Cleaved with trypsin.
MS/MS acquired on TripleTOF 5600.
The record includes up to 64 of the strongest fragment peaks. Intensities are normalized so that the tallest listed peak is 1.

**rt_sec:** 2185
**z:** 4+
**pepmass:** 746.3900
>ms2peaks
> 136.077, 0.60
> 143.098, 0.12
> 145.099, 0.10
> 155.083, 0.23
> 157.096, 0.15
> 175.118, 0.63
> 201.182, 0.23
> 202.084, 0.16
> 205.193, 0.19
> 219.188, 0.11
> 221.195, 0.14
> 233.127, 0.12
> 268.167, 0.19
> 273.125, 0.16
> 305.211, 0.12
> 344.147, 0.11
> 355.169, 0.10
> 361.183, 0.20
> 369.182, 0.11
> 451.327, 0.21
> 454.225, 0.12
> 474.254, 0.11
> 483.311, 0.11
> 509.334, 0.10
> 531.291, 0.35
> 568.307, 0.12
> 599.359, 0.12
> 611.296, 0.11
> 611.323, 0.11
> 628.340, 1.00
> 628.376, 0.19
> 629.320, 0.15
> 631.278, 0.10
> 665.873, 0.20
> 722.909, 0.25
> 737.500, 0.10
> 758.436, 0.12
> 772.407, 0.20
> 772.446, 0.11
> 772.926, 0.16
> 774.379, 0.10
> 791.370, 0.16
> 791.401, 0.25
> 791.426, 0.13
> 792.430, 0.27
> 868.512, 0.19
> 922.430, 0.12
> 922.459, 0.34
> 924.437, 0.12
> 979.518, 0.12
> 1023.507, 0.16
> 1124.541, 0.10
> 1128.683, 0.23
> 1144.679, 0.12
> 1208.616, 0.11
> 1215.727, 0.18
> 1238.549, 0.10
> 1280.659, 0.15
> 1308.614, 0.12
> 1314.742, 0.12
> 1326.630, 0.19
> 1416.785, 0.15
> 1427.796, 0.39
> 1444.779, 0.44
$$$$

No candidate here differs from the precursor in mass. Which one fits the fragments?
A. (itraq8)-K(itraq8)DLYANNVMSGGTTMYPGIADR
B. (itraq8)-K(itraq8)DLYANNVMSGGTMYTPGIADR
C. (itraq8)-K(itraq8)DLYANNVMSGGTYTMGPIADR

(itraq8)-K(itraq8)DLYANNVMSGGTTMYPGIADR, labeled A.

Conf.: secure, 99%
Ions assigned:
136.077,imm(Y)
155.083,int. PG
175.118,y1
268.167,int. PGI
273.125,y2-17
305.211,intact tag
361.183,y3
454.225,int. PGIAD
483.311,b3(2+)
531.291,y5
611.323,y6-17
628.340,y6
737.500,b1
774.379,y7-17
791.401,y7
922.459,y8
1023.507,y9
1124.541,y10
1128.683,b4
1308.614,y13-17
1427.796,b7